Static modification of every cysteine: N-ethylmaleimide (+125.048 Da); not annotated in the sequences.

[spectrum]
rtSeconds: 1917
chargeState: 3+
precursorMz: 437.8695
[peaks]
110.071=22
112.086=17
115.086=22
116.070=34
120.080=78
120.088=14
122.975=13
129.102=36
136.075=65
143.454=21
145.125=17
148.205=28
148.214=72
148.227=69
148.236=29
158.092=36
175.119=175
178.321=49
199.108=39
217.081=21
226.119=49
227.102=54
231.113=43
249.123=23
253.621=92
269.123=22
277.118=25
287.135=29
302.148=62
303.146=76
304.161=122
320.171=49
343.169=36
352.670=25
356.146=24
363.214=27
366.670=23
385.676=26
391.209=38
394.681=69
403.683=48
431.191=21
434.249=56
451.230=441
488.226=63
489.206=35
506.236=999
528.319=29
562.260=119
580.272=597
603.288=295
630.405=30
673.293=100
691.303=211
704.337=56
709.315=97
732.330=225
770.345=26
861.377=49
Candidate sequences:
1. YRADPEEFER | near certain
Mods: none
Chemical formula: C57H82N16O20
Monoisotopic mass: 1310.5891 Da
Mass error: -1.9 ppm
Explained intensity: 84%
Bond coverage: 8 of 9
Taxon: Rhodotorula toruloides
Stretches of unproven order: Y1-R2
Fragment ions: immonium R-NH3 (112.086) | immonium F (120.080) | immonium Y (136.075) | y1-NH3 (158.092) | y1 (175.119) | int. PE-CO (199.108) | y3 2+ (226.119) | int. PE (227.102) | int. EF-CO (249.123) | b4 2+ (253.621) | int. EF (277.118) | y2-NH3 (287.135) | b5 2+ (302.148) | b2-NH3 (303.146) | y2 (304.161) | b2 (320.171) | int. PEE (356.146) | a3 (363.214) | b6 2+ (366.670) | b3 (391.209) | y6-H2O 2+ (394.681) | y6 2+ (403.683) | b7 2+ (431.191) | y3 (451.230) | b4-H2O (488.226) | b4-NH3 (489.206) | b4 (506.236) | y4-H2O (562.260) | y4 (580.272) | b5 (603.288) | y5-H2O (691.303) | a6 (704.337) | y5 (709.315) | b6 (732.330) | b7 (861.377)

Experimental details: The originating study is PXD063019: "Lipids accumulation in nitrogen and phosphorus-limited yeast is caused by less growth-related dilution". The study's record names Yarrowia lipolytica and Rhodotorula toruloides. Experimental condition: strain: IFO0880; material: cells; method: label-free data-dependent acquisition, Orbitrap Fusion Lumos. The digesting enzyme was trypsin. The fragmentation method was HCD.